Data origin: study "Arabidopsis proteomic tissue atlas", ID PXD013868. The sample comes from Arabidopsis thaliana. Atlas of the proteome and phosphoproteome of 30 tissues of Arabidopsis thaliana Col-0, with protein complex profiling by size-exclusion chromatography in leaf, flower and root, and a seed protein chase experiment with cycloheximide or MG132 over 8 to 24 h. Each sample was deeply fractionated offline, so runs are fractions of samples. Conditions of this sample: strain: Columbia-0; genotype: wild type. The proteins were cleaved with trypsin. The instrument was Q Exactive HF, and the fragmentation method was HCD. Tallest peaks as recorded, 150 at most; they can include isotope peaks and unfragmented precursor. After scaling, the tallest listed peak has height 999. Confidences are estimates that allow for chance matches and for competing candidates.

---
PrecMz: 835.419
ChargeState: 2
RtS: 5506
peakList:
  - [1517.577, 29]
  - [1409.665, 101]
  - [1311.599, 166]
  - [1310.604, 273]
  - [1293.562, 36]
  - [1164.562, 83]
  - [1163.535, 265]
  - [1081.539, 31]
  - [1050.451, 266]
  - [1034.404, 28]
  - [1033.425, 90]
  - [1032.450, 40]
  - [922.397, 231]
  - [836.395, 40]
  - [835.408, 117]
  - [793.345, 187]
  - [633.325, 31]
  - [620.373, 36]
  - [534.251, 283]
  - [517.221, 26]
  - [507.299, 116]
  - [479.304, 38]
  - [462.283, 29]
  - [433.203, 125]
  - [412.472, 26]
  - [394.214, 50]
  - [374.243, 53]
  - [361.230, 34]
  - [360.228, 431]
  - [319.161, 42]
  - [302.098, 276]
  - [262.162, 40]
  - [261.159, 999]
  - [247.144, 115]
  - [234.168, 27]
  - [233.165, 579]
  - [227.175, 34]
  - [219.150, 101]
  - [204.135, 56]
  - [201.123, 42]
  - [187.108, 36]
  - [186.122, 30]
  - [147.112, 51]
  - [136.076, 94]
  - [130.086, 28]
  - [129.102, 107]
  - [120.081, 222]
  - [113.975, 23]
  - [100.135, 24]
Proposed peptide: IFVFLQEC(cam)VTNDGK
P(correct): 99%
Formula: C75H116N18O23S
Theoretical neutral mass: 1668.8181 Da
Bond coverage: 12 of 13
Residues the ladder does not order: I1-F2
What each peak is: 120.081 = imm(F), 129.102 = y1-H2O+, 130.086 = y1-NH3+, 147.112 = y1+, 186.122 = y2-H2O+, 187.108 = y2-NH3+, 201.123 = internal-VT, 204.135 = y2+, 219.150 = internal-FV-CO, 233.165 = a2+, 234.168 = a2+ isotope, 247.144 = internal-FV, 261.159 = b2+, 262.162 = b2+ isotope, 319.161 = y3+, 360.228 = b3+, 361.230 = b3+ isotope, 394.214 = internal-FVF, 433.203 = y4+, 479.304 = a4+, 507.299 = b4+, 517.221 = y5-NH3+, 534.251 = y5+, 620.373 = b5+, 633.325 = y6+, 793.345 = y7+, 922.397 = y8+, 1032.450 = y9-H2O+, 1033.425 = y9-NH3+, 1050.451 = y9+, 1163.535 = y10+, 1293.562 = y11-NH3+, 1310.604 = y11+, 1311.599 = y11+ isotope, 1409.665 = y12+